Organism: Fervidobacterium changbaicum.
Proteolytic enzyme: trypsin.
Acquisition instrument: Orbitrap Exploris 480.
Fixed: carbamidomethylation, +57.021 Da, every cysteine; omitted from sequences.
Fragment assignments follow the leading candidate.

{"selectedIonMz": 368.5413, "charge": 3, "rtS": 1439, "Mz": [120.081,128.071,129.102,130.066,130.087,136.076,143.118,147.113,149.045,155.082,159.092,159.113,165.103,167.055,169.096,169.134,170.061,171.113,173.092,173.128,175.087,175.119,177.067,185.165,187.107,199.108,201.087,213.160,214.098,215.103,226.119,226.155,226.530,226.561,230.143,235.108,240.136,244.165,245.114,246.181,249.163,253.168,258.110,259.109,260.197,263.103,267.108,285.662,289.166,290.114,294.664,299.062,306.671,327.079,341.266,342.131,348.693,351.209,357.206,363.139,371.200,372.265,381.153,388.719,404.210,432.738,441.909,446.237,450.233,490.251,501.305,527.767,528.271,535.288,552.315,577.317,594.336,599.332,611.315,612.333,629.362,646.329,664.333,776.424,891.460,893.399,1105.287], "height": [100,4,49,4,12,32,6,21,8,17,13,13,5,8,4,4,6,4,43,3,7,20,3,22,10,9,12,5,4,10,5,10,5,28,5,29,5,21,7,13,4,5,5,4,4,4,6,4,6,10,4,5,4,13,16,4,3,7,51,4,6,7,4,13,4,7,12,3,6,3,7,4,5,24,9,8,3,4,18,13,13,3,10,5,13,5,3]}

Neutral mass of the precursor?
Neutral mass = 3 × (m/z − 1.00728) = 1102.602 Da.

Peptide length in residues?
It contains 9 residues.

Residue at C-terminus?
Lysine, written K.

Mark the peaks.
147.11 = y_1 +K, 244.17 = y_2 +P, 372.27 = y_3 +K, 501.31 = y_4 +E, 629.36 = y_5 +Q, 776.42 = y_6 +F, 388.72 = y_6²⁺, 891.46 = y_7 +D, 446.24 = y_7²⁺, 213.16 = b_2 +IV, 129.10 = y_1-H2O, 130.09 = y_1-NH3, 226.16 = y_2-H2O, 612.33 = y_5-NH3, 306.67 = y_5-NH3²⁺, 185.17 = a_2, 120.08 = immonium F

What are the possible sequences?
IVDFQEKPK
Assignment confidence: confident
Alternative assignments: none

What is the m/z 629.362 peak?
m/z 629.362 is assigned as y_5, that is, the last 5 residues (QEKPK), charge 1+.

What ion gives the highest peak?
Identity of m/z 120.081: immonium F - the immonium ion of phenylalanine.

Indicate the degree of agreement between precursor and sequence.
The calculated m/z comes out at 368.5414, for an error of -0.2 ppm.

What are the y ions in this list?
y1, y2, y3, y4, y5, y6 and y7.